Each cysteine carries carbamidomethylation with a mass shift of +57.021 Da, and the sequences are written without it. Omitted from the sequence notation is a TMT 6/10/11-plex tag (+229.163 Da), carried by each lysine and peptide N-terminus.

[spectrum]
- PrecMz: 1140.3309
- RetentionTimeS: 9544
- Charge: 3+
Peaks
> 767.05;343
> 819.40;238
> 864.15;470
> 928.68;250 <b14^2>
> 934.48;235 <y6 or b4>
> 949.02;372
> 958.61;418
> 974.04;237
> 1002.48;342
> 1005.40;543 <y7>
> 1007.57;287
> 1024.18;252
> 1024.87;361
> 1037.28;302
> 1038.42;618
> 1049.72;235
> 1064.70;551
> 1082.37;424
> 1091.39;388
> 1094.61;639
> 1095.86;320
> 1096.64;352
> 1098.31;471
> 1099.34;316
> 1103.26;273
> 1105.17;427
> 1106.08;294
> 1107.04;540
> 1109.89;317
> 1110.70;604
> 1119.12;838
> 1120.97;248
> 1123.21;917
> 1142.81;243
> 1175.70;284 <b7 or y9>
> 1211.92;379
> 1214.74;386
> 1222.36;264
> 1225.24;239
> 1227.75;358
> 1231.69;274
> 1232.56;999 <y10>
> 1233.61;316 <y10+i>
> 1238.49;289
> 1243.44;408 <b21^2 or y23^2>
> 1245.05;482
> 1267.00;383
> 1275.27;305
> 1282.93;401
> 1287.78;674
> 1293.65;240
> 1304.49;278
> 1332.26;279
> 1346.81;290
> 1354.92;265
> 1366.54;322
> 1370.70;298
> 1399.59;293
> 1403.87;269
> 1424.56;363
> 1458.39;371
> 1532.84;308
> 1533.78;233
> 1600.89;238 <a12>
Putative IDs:
1. KLAYVAAGDLAPINAFIGGLAAQEVMK - 0.90
Modified residues: only the fixed ones
Chemical formula: C149[13C]12H263N34[15N]3O41S
Calculated monoisotopic mass: 3417.9667 Da
Bonds covered: 3 of 26
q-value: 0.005
Taxon: Homo sapiens
Stretches of unproven order: K1-N14, A15-I17, G18-L20, A21-K27

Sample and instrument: The sample was taken from Homo sapiens. Sample details: fraction: 17. Protein digestion was performed with trypsin. MS2 spectra: CID, acquired on Orbitrap Fusion Lumos. The fragment scans are low resolution (about ±0.5 m/z).